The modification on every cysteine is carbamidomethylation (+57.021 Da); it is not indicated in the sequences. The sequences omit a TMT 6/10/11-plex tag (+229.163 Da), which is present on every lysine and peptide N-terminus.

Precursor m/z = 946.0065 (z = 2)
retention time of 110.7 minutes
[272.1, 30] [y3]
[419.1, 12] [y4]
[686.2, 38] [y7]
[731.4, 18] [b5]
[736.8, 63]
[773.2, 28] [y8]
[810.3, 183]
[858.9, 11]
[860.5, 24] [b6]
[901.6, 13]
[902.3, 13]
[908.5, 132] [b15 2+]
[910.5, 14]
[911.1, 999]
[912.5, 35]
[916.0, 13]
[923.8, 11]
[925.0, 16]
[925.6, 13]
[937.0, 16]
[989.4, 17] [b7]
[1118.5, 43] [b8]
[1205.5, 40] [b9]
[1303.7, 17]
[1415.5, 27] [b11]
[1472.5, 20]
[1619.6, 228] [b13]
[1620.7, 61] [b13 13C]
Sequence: IFGAIEEESPLGFPVG (prob. 0.99)
Mods: only the fixed ones | Formula: C86[13C]4H136N17[15N]O26 | Explained intensity: 33% | Bond coverage: 9 of 15 | Protein's organism: Mus musculus | Precursor neutral mass: 1889.998 Da | Peptide ends: one end was not made by the enzyme | Order not shown by the fragments: I1-I5, P10-L11, P14-V15

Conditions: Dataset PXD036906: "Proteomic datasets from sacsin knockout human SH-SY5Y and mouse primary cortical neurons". The sample was taken from Mus musculus. Proteolysis was carried out with trypsin. Tandem mass spectra were obtained by CID. Fragments were measured at unit resolution, so match them within 0.5 m/z.